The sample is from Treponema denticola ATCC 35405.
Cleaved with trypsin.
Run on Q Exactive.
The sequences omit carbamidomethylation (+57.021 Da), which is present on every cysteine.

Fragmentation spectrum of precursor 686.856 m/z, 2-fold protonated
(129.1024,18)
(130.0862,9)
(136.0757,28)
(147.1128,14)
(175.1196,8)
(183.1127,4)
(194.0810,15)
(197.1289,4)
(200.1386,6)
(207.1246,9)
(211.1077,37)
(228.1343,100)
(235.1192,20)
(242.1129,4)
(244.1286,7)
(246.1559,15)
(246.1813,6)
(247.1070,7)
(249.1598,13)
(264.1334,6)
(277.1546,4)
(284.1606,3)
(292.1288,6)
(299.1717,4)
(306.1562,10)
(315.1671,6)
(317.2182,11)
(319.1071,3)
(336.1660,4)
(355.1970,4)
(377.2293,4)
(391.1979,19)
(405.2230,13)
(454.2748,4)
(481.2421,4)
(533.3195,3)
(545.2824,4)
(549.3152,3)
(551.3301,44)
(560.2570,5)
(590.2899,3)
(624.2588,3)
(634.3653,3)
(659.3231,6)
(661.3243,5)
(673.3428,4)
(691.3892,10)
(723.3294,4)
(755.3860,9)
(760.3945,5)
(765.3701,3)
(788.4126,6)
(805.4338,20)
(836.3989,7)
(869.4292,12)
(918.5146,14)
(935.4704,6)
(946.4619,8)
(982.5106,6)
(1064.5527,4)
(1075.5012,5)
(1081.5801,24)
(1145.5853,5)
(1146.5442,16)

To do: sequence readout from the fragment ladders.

Precursor at m/z 686.856 and 2+, hence neutral mass 1371.697 Da.

y ladder, starting at 19.018 for water plus a proton, read from the C-terminus:
y1 147.1128: +128.0950 = K
y2 246.1813: +99.0685 = V
y3 317.2182: +71.0369 = A
y4 454.2748: +137.0566 = H
y5 551.3301: +97.0553 = P
y7 755.3860: +204.0559 = a gap that fits G + M(+15.99) (order open)
y8 869.4292: +114.0432 = N
y9 982.5106: +113.0814 = L/I
y10 1145.5853: +163.0747 = Y
Last y -> MH+ (whole peptide): 227.12 = a gap that fits A + R, or L/I + N, or Q + V (order open)

b fragments, read from the N-terminus, starting with one proton (1.007):
b2 228.1343: +227.1270 = a gap that fits A + R, or L/I + N, or Q + V (order open)
b3 391.1979: +163.0636 = Y

Partial sequence: [227.1270 Da]YLN[204.0559 Da]PHAVK. L stands for leucine or isoleucine, which have the same mass.

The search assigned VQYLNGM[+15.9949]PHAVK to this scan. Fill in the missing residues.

- VQ: calculated 227.127, observed 227.1270
- GM[+15.9949]: calculated 204.057, observed 204.0559
Peptide mass: 1371.697 Da (calculated).

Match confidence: 0.99
Assigned peaks: 147.1128 = y1, 246.1813 = y2, 317.2182 = y3, 454.2748 = y4, 551.3301 = y5, 755.3860 = y7, 869.4292 = y8, 982.5106 = y9, 1145.5853 = y10, 228.1343 = b2, 391.1979 = b3, 129.1024 = y1-H2O, 130.0862 = y1-NH3, 634.3653 = y6-CH4SO, 691.3892 = y7-CH4SO, 805.4338 = y8-CH4SO, 918.5146 = y9-CH4SO, 1081.5801 = y10-CH4SO, 211.1077 = b2-NH3, 200.1386 = a2, 207.1246 = int PH-CO, 235.1192 = int PH, 249.1598 = int YL-CO, 264.1334 = int QY-CO, 277.1546 = int YL, 292.1288 = int QY, 306.1562 = int PHA, 319.1071 = int NGM[+15.9949], 405.2230 = int PHAV, 136.0757 = imm(Y)
Probable second peptide in the scan: VQAEGEVAAASDAR [z=2] - 175.1196 = y1, 246.1559 = y2, 299.1717 = b3, 590.2899 = y6, 661.3243 = y7, 760.3945 = y8, 946.4619 = y10, 1075.5012 = y11, 1146.5442 = y12